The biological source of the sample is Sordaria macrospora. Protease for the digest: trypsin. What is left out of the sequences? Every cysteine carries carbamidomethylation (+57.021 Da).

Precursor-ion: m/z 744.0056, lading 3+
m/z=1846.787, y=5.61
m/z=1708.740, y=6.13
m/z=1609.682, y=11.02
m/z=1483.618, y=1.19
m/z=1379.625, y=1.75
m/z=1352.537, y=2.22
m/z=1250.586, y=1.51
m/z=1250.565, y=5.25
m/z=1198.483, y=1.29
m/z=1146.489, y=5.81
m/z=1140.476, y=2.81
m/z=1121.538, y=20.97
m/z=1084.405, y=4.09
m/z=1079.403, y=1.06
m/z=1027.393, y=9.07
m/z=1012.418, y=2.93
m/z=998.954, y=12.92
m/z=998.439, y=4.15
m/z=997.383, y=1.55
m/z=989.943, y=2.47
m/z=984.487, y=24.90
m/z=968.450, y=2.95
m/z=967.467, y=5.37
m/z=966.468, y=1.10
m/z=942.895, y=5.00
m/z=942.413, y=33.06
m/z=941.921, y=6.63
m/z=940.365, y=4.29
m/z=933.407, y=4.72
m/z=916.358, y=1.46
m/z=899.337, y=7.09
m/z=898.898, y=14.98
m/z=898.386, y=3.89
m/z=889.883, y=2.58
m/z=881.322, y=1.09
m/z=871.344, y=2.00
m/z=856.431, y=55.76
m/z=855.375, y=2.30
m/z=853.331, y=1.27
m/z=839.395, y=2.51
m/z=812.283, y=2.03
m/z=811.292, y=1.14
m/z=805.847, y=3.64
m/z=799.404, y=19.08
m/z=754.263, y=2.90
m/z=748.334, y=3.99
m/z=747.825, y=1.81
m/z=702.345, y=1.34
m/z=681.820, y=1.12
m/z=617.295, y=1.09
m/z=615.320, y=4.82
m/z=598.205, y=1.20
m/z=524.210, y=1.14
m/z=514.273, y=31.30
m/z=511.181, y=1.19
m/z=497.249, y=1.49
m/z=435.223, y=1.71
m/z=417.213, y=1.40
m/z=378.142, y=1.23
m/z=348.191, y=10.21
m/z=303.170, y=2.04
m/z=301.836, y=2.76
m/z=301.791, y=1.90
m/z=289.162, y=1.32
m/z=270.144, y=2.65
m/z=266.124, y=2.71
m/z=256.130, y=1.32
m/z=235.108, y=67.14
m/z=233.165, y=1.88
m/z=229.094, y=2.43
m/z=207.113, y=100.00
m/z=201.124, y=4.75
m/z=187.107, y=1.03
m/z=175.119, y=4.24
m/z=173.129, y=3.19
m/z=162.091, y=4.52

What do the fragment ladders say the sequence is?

The neutral mass calculated from the precursor m/z 744.0056 and charge 3+ is 2228.995 Da.

Starting from water plus a proton (19.018), the y series reads from the C-terminus:
y1 175.119: +156.101 = R
y2 289.162: +114.043 = N
y3 417.213: +128.051 = Q
y4 514.273: +97.060 = P
y5 615.320: +101.047 = T
y6 702.345: +87.025 = S
y7 799.404: +97.059 = P
y8 856.431: +57.027 = G
y9 984.487: +128.056 = Q
y10 1121.538: +137.051 = H
y11 1250.586: +129.048 = E
y12 1379.625: +129.039 = E
y14 1609.682: +230.057 = possibly D + D
y15 1708.740: +99.058 = V
Subtracting the last y ion from MH+: 521.26 = a gap, not read here

b series, read from the N-terminus, starting from a proton (1.007):
b2 235.108: +234.101 = a gap (could be A + Y, or F + S, or H + P, in either order)
b3 348.191: +113.083 = L/I
b4 435.223: +87.032 = S

From b 435.223, y 1708.740 and the neutral mass: 87.05 = S

Putting the steps together: [234.101]LSSV[230.057]EEHQGPSTPQNR. This is not a full sequence. L = Leu or Ile.

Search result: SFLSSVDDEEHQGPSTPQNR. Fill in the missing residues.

SF weighs 234.100, for the gap of 234.101.
DD weighs 230.054, for the gap of 230.057.
The whole peptide comes to 2228.993 Da, against 2228.995 measured.

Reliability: 0.99
Peaks accounted for:
- 175.12: y(1)
- 289.16: y(2)
- 417.21: y(3)
- 514.27: y(4)
- 615.32: y(5)
- 702.35: y(6)
- 799.40: y(7)
- 856.43: y(8)
- 984.49: y(9)
- 1121.54: y(10)
- 1250.59: y(11)
- 1379.63: y(12)
- 747.83: y(13)²⁺
- 1609.68: y(14)
- 1708.74: y(15)
- 898.39: y(16)²⁺
- 941.92: y(17)²⁺
- 998.44: y(18)²⁺
- 235.11: b(2)
- 348.19: b(3)
- 435.22: b(4)
- 497.25: y(4)-NH3
- 839.40: y(8)-NH3
- 966.47: y(9)-H2O
- 967.47: y(9)-NH3
- 889.88: y(16)-NH3²⁺
- 933.41: y(17)-NH3²⁺
- 989.94: y(18)-NH3²⁺
- 898.90: b(17)-NH3²⁺
- 207.11: a(2)
- 173.13: LS-CO internal
- 187.11: SV internal
- 201.12: LS internal
- 266.12: HQ internal
- 511.18: DEEH internal
- 524.21: EEHQ internal